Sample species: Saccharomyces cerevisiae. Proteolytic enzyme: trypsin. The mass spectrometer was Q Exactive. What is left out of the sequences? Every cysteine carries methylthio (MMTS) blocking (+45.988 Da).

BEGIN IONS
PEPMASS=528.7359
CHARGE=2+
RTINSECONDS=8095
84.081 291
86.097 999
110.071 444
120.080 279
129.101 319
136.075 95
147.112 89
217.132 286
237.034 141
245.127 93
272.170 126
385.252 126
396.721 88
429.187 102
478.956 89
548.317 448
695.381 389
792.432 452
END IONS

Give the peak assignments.
272.170	y2 +PR
385.252	y3 +I
548.317	y4 +Y
695.381	y5 +F
792.432	y6 +P
396.721	y6²⁺
237.034	a2
217.132	internal PF-CO
245.127	internal PF
86.097	immonium L/I
120.080	immonium F
136.075	immonium Y

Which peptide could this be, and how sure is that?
{"DCPFYIPR": "99%"}

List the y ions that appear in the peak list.
y2, y3, y4, y5 and y6.